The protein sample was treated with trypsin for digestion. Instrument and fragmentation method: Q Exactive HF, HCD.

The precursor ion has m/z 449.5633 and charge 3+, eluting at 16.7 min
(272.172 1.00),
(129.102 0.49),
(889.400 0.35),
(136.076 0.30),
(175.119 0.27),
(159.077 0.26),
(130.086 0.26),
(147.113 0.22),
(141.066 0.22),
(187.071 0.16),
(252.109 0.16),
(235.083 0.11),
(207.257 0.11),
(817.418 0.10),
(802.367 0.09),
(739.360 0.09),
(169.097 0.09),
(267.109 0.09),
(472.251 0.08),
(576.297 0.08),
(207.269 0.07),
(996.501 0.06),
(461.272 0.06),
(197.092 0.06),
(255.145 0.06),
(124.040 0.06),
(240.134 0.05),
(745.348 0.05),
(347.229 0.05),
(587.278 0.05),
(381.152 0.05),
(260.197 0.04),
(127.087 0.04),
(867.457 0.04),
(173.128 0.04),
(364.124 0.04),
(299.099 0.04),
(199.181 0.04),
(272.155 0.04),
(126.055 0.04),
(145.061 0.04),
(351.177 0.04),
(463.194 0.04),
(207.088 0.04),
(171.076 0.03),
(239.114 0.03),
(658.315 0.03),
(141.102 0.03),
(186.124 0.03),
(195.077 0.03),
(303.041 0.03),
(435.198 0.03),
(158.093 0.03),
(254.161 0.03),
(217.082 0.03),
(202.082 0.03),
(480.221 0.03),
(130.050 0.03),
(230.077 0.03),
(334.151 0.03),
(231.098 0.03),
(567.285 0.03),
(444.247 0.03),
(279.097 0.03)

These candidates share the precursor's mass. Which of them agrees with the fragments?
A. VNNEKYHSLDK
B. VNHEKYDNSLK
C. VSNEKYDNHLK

B
In terms of matched b and y ions, the counts are 2 for A, 11 for B and 2 for C.

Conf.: 99%
Peak identities:
* 147.113 = y1
* 260.197 = y2
* 347.229 = y3
* 461.272 = y4
* 576.297 = y5
* 739.360 = y6
* 867.457 = y7
* 996.501 = y8
* 567.285 = y9²⁺
* 351.177 = b3
* 480.221 = b4
* 129.102 = y1-H2O
* 130.086 = y1-NH3
* 444.247 = y4-NH3
* 197.092 = b2-NH3
* 334.151 = b3-NH3
* 463.194 = b4-NH3
* 435.198 = b7-NH3²⁺
* 186.124 = a2
* 381.152 = int. NHE
* 136.076 = imm(Y)